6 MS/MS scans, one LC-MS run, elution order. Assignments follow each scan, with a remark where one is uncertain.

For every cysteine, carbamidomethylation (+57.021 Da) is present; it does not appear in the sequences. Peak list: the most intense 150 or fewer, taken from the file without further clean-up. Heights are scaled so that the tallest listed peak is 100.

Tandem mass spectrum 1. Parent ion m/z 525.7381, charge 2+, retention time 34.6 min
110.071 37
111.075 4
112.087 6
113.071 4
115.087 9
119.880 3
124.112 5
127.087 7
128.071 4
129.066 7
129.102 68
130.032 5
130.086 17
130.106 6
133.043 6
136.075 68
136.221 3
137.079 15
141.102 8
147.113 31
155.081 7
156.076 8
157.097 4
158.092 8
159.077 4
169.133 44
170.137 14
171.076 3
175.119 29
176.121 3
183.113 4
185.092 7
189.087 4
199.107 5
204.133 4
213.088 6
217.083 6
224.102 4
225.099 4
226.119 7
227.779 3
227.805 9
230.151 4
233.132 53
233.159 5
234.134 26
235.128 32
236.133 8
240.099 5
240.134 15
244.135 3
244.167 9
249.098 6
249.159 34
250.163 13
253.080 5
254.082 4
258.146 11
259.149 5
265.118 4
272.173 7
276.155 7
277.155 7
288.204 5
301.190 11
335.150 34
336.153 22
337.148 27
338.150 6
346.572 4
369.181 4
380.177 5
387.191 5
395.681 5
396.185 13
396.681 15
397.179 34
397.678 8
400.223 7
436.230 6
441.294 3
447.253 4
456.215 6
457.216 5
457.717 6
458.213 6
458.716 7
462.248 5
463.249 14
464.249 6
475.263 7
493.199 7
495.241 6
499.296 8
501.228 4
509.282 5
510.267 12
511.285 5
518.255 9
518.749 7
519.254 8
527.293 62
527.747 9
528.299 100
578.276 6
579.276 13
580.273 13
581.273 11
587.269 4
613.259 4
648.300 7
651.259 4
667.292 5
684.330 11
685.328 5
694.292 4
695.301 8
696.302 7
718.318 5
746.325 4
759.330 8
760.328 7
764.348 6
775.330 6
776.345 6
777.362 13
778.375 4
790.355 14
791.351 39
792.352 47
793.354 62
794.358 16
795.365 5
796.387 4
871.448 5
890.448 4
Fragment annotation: -
Ranked matches: no peptide assigned

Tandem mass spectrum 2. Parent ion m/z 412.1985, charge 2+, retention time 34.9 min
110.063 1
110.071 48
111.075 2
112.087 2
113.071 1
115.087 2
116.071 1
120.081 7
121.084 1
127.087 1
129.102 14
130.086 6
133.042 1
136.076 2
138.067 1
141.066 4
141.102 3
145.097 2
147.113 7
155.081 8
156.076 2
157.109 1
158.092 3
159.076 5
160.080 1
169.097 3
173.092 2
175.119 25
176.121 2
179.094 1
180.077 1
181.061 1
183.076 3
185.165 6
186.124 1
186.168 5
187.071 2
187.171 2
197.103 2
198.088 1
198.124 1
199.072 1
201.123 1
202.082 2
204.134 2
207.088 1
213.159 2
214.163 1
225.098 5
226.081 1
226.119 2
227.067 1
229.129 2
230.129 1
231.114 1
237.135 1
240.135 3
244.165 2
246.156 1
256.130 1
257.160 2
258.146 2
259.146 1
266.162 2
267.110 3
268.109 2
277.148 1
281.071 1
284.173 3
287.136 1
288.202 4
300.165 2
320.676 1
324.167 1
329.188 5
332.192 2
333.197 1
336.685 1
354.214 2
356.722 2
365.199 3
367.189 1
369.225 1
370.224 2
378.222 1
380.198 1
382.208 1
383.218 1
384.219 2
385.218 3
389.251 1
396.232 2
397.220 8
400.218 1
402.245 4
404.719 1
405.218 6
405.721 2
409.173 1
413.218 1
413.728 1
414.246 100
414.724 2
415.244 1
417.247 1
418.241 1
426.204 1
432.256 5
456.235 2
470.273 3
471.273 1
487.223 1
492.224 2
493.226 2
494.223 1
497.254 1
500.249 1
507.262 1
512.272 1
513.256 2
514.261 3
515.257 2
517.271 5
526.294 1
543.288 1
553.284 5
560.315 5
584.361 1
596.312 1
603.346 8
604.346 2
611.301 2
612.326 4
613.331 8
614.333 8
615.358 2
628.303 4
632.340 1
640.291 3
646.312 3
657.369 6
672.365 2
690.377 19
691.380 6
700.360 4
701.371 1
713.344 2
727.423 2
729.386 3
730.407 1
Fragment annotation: -
Ranked matches: none found

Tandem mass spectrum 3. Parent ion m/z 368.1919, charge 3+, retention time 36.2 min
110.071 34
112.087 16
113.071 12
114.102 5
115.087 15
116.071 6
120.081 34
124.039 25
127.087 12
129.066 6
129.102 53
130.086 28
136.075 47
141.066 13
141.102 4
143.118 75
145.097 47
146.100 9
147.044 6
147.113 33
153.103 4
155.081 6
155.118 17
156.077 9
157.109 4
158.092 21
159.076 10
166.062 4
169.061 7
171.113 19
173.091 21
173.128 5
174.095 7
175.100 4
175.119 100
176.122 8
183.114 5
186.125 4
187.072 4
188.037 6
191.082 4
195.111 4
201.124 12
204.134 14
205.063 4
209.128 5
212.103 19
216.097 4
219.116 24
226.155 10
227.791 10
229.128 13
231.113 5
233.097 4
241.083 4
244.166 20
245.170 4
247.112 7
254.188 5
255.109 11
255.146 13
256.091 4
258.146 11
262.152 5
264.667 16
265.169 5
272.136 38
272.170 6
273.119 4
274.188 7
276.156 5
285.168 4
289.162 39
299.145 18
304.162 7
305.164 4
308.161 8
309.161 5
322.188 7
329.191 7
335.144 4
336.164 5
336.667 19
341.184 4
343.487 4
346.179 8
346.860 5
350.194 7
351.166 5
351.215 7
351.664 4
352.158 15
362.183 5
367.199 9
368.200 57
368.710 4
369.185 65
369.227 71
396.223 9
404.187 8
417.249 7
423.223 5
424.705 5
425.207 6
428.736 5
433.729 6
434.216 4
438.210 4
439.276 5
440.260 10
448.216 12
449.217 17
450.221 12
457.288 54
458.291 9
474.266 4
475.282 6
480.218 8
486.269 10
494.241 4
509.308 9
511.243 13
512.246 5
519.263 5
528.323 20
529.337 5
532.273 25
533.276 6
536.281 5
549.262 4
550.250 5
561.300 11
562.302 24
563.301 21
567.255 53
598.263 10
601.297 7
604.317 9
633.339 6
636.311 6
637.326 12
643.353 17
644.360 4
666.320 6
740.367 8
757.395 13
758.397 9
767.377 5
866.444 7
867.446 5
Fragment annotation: -
Ranked matches: unassigned

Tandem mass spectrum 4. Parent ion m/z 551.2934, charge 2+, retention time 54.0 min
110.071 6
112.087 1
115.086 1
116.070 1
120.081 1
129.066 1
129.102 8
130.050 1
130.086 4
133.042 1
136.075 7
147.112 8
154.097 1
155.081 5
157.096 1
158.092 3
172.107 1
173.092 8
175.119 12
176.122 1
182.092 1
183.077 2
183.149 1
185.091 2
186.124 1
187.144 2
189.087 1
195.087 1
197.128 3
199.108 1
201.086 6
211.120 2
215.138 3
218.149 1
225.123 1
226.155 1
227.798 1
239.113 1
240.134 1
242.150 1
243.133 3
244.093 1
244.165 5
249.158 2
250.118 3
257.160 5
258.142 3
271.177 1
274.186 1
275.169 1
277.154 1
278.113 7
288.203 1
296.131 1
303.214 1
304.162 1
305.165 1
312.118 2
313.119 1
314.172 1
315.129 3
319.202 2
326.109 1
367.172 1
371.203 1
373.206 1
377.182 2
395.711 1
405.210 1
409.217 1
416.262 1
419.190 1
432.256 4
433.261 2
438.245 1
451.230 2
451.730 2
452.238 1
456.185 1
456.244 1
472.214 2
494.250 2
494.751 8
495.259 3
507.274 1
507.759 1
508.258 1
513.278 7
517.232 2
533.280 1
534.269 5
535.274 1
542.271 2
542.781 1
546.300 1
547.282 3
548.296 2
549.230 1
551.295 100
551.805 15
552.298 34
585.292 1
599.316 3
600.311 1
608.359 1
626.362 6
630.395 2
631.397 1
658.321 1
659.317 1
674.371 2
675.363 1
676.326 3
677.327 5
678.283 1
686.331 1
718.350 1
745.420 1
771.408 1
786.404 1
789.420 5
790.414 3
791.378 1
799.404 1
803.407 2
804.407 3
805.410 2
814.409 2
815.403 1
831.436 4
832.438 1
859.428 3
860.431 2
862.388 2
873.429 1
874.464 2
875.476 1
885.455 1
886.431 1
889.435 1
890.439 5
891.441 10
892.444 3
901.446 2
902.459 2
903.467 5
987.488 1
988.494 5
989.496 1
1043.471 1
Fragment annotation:
y1 +R 175.12
y2 +L 288.20
y3 +Q 416.26
y7 874.46
y8 +N 988.49
y8 2+ 494.75
b4 456.24
b5 +E 585.29
b6 +T 686.33
b7 +Q 814.41
y1-NH3 158.09
y2-NH3 271.18
a7 786.40
prec-NH3 2+ 542.78
prec 2+ 551.30
imm. R-NH3 112.09
y1 M+1 176.12
y8 M+1 989.50
Ranked matches:
1. INDLETQLR - 45%

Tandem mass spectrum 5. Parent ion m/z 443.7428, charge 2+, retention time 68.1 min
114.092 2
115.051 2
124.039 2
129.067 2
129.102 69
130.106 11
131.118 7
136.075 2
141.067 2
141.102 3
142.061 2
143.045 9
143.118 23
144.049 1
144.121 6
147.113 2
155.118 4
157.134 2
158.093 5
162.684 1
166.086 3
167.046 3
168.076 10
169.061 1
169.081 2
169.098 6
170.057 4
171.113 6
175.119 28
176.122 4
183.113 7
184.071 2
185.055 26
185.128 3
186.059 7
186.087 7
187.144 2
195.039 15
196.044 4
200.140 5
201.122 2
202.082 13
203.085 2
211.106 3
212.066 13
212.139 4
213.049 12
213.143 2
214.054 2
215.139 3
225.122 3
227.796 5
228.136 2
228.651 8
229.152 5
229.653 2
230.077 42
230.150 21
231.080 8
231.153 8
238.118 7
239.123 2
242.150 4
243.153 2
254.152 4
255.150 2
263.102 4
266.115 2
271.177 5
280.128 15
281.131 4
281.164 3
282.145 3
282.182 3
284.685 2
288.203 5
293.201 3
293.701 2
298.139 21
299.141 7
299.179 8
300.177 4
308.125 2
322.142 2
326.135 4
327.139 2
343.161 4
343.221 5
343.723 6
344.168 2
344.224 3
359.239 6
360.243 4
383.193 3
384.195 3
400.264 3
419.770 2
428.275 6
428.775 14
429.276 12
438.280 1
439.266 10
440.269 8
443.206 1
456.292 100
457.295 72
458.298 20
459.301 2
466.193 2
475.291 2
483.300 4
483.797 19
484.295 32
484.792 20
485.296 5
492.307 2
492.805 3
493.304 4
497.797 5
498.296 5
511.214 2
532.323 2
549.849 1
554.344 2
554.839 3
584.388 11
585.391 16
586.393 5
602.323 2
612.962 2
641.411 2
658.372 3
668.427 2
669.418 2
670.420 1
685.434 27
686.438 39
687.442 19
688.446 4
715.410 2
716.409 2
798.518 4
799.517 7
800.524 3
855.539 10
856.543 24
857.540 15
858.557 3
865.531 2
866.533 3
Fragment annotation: -
Ranked matches: not identified

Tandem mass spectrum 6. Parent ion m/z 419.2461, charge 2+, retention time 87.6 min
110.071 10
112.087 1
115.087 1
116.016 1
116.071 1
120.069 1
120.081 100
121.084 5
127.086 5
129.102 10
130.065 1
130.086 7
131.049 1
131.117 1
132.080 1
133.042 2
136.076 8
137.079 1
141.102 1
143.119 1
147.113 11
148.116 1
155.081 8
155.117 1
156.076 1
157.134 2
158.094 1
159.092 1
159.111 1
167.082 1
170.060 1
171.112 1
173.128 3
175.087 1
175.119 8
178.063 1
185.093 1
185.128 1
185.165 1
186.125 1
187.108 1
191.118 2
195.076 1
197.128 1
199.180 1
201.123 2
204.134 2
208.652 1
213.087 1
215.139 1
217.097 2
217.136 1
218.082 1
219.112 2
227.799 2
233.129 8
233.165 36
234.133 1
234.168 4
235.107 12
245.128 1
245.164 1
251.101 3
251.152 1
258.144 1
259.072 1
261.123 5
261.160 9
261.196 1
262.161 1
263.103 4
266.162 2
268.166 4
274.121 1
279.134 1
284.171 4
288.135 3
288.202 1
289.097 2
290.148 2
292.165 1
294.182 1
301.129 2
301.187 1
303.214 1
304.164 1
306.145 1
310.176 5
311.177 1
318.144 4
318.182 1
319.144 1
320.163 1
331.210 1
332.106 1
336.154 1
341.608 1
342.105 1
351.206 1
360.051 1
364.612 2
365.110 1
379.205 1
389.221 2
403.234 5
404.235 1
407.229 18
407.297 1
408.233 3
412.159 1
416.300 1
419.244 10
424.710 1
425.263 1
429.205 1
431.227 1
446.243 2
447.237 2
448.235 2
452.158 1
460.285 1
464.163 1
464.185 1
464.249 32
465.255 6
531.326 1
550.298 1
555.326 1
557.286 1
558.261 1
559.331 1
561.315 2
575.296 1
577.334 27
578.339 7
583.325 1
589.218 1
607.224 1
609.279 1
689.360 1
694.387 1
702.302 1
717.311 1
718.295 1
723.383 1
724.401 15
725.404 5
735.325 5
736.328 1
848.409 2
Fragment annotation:
y1 +K 147.11
y2 +Y 310.18
y3 +P 407.23
y4 +G 464.25
y5 +L 577.33
y6 +F 724.40
b2 +LF 261.16
y1-H2O 129.10
y1-NH3 130.09
y2-H2O 292.17
y4-H2O 446.24
a2 233.17
prec 2+ 419.24
internal-GP-CO 127.09
internal-LG-CO 143.12
internal-GP 155.08
internal-LG 171.11
internal-PY-CO 233.13
internal-PY 261.12
internal-LGP 268.17
internal-GPY 318.14
internal-FLG 318.18
internal-LGPY 431.23
imm. F 120.08
imm. Y 136.08
imm. F M+1 121.08
imm. Y M+1 137.08
y1 M+1 148.12
internal-PY-CO M+1 234.13
a2 M+1 234.17
b2 M+1 262.16
y2 M+1 311.18
internal-GPY M+1 319.14
y3 M+1 408.23
y4 M+1 465.26
y5 M+1 578.34
y6 M+1 725.40
Ranked matches:
1. LFLGPYK - 95%
Chemical formula: C43H64N8O9

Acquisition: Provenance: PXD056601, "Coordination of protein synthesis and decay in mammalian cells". The origin of the sample is Mus musculus. Digestion: trypsin. Acquisition: HCD on Orbitrap Exploris 480.